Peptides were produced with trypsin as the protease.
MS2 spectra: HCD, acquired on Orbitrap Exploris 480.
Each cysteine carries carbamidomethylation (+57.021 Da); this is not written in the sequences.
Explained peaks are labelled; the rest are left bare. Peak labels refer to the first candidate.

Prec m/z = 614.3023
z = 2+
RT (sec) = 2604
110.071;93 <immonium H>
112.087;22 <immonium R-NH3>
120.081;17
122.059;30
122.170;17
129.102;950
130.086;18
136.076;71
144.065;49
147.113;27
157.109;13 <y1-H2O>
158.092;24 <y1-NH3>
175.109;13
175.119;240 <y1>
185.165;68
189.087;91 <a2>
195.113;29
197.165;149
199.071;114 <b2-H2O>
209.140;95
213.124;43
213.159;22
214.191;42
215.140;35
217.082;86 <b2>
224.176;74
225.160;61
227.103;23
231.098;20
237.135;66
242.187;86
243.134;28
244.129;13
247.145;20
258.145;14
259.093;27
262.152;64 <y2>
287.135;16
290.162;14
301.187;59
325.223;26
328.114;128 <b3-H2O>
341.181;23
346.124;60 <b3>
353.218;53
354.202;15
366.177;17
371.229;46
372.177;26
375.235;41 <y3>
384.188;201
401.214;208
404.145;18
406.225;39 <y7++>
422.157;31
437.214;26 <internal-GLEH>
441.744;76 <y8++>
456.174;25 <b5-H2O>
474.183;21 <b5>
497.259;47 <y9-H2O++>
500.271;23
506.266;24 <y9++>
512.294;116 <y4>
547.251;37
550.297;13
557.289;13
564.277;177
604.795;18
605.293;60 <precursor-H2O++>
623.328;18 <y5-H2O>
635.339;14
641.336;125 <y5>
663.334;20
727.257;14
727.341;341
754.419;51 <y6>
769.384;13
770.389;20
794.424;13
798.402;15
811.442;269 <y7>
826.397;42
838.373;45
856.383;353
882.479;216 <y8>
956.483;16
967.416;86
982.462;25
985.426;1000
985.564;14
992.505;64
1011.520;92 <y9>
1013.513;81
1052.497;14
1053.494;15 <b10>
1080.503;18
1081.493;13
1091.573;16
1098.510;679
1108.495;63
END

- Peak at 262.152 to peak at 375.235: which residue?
  The difference is 113.083, which corresponds to leucine or isoleucine (L/I), residue mass 113.084.

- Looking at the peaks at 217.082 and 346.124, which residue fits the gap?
  A gap of 129.042 fits glutamate (E), residue mass 129.043.

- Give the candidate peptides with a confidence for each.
    DTEAGLEHISR (prob. 99%)
Another precursor seems to contribute: KLEEYYPER/2 at m/z 613.81, with 242.187: b2, 371.229: b3, 401.214: y3, 500.271: b4, 564.277: y4, 663.334: b5, 727.341: y5, 826.397: b6, 856.383: y6, 985.426: y7, 1052.497: b8, 1098.510: y8